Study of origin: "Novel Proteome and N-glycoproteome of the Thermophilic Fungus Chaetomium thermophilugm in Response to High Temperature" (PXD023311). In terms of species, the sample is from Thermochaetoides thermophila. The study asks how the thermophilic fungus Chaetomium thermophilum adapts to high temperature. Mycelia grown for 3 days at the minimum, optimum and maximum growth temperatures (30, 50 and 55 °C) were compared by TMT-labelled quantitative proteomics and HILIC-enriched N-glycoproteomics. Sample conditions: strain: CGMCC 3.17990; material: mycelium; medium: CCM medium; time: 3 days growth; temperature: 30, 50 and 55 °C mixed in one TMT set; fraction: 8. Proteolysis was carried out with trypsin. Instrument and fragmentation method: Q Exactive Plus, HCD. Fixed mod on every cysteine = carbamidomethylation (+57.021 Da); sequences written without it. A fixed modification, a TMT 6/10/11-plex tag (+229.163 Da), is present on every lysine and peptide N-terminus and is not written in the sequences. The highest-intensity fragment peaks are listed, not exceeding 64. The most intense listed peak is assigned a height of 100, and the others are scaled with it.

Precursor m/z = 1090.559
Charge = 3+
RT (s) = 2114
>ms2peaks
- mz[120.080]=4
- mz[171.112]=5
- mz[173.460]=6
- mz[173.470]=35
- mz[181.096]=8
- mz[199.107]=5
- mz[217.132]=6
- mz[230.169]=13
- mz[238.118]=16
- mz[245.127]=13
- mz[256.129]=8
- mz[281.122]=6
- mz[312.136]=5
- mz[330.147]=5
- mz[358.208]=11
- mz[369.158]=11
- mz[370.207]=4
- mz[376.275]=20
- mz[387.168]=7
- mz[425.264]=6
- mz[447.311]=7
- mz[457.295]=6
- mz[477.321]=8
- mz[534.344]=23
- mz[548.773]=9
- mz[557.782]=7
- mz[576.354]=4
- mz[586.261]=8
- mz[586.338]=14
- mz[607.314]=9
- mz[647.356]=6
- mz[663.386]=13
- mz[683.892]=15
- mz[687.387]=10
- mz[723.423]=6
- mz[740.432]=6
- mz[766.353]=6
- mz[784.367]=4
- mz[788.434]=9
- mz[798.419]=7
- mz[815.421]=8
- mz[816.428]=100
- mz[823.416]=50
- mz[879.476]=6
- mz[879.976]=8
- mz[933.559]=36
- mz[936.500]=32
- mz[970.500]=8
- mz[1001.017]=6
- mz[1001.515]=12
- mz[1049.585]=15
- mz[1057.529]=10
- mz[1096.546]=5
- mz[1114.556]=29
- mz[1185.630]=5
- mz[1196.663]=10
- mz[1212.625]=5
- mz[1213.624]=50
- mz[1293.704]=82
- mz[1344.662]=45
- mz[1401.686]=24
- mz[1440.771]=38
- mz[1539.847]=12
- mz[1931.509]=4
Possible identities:
1) QVETEPGSGVMGPTMVFPFLICEGTK (99%)
Mods: only the fixed ones
Explained intensity: 75%
Backbone bonds with an ion: 21 of 25
Residues whose order the peaks leave open: Q1-V2, P6-G7, P13-M15
Peak labels: imm. F = 120.080, int(PT-CO) = 171.112, int(PT-H2O) = 181.096, int(PT) = 199.107, int(FP-CO) = 217.132, tag ion = 230.169, int(GPT-H2O) = 238.118, int(FP) = 245.127, int(GPT) = 256.129, int(PTM-H2O) = 312.136, int(PTM) = 330.147, y(1) = 376.275, int(MGPT) = 387.168, b(2) = 457.295, y(2) = 477.321, y(3) = 534.344, b(3) = 586.338, y(9)++ = 647.356, y(4) = 663.386, b(4) = 687.387, a(5) = 788.434, b(5)-H2O = 798.419, b(5) = 816.428, y(5) = 823.416, y(6) = 936.500, b(7) = 970.500, y(7) = 1049.585, b(8) = 1057.529, b(9)-H2O = 1096.546, b(9) = 1114.556, a(10) = 1185.630, y(8) = 1196.663, b(10) = 1213.624, y(9) = 1293.704, b(11) = 1344.662, b(12) = 1401.686, y(10) = 1440.771, y(11) = 1539.847